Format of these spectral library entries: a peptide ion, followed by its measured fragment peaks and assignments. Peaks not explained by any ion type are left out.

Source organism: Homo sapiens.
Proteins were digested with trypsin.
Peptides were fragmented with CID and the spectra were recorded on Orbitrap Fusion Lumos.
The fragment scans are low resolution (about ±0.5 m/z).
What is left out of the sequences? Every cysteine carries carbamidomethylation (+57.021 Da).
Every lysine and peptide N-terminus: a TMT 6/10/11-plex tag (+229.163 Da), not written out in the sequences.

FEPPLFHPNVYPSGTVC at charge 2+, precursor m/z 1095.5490
BEGIN PEAKS
377.24;14.4 [b1]
478.30;11.4 [a2]
506.33;100.0 [b2]
507.35;27.5 [b2 isotope]
602.28;16.5 [y6-H2O]
603.43;16.8 [b3]
620.35;90.2 [y6]
621.31;34.7 [y6 isotope]
783.39;52.1 [y7]
784.39;28.6 [y7 isotope]
813.55;21.4 [b5]
932.73;18.8 [a6]
960.58;66.2 [b6]
1069.67;27.6 [a7]
1075.52;21.2 [y10-H2O]
1212.63;11.2 [y11-H2O]
1230.66;17.5 [y11]
1379.82;13.8 [a10]
1407.85;34.7 [b10]
1570.81;73.3 [b11]
1684.89;36.2 [y15]
END PEAKS
Match confidence: firm

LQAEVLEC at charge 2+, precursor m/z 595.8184
BEGIN PEAKS
179.08;15.3 [y1]
290.12;27.0 [y2-H2O]
308.12;26.5 [y2]
403.24;3.4 [y3-H2O]
421.22;31.3 [y3]
471.37;3.0 [b2]
520.25;8.1 [y4]
542.39;5.9 [b3]
586.89;9.3 [p-H2O^2]
649.32;2.7 [y5]
671.43;13.3 [b4]
720.35;2.3 [y6]
770.49;61.9 [b5]
883.57;100.0 [b6]
884.62;2.9 [b6 isotope]
1012.66;99.1 [b7]
1013.67;4.5 [b7 isotope]
END PEAKS
Match confidence: firm

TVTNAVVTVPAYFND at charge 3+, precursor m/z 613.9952
BEGIN PEAKS
378.19;2.7 [y3-NH3]
395.14;2.8 [y3]
408.50;14.0 [b6^2]
458.06;13.8 [b7^2]
499.62;18.5 [b8-H2O^2]
508.61;16.1 [b8^2]
549.18;100.0 [b9-H2O^2]
558.11;17.9 [y4 or b9^2]
696.86;23.5 [y13-H2O^2]
709.30;2.1 [y6-NH3]
716.47;7.2 [b5]
717.47;2.7 [b5 isotope]
726.35;33.3 [y6]
815.52;4.3 [b6]
825.43;2.9 [y7]
926.46;5.6 [y8]
1025.64;3.2 [y9]
1114.68;2.8 [b9]
END PEAKS
Match confidence: firm

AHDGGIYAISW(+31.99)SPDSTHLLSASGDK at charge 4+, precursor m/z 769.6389
BEGIN PEAKS
376.46;36.3 [y1]
472.33;33.0 [b7^2]
507.95;94.6 [b8^2]
548.43;31.8 [y3]
564.38;26.0 [b9^2]
607.90;36.4 [b10^2]
635.38;23.7 [y4]
717.08;19.9 [b11^2]
760.59;29.2 [b12^2]
778.87;12.2 [y13^2]
793.56;44.6 [y6]
794.45;19.0 [y6 isotope]
822.76;40.3 [y14^2]
843.81;32.3 [b22^3]
931.75;40.0 [y15^2]
975.26;100.0 [y16^2]
1031.82;51.1 [y17^2]
1067.45;24.9 [y18^2]
1148.91;13.9 [y19^2]
END PEAKS
Match confidence: good